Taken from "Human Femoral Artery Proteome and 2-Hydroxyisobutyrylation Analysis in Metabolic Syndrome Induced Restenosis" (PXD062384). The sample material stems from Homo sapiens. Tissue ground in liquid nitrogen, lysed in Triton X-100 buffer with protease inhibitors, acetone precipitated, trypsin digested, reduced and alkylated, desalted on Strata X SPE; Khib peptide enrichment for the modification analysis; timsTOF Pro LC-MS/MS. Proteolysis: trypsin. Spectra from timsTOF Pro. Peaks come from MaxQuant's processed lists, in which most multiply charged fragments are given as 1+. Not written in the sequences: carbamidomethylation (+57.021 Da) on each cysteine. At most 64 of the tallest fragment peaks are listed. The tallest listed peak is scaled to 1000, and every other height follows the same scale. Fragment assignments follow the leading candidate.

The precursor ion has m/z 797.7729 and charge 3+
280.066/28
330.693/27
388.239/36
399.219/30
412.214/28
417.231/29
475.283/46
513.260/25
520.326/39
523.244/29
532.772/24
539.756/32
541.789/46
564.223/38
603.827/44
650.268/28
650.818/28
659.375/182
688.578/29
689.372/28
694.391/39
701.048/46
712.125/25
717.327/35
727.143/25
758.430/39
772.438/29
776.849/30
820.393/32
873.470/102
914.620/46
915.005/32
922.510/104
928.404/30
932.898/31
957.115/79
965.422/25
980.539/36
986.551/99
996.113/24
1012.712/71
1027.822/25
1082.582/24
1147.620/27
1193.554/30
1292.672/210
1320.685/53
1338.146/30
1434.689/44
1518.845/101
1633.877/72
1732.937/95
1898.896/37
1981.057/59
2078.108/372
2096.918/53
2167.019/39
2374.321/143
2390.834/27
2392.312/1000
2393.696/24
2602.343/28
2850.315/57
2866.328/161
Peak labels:
ion	m/z
y4	475.283
y6 +PS	659.375
y7 +V	758.430
y8 +D	873.470
y9 +L	986.551
y17^2+	922.510
y18 +H	1981.057
y19 +P	2078.108
b12	1292.672
b14 +IL	1518.845
b15 +D	1633.877
b16 +V	1732.937
b13-H2O^2+	694.391
Candidate: VTLPHPNLHGPEILDVPSTVQK [very likely, 90%]
Chemical formula: C108H175N29O32
Mass error: +0.4 ppm
Matched intensity: 34%
Bonds covered: 9 of 21
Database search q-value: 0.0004
Protein: Fibronectin (FN1, P02751)
Taxon: Homo sapiens
Neutral mass: 2390.297 Da
Specificity: one end was not made by the enzyme
Order not shown by the fragments: V1-L3, P6-E12, P17-S18, T19-K22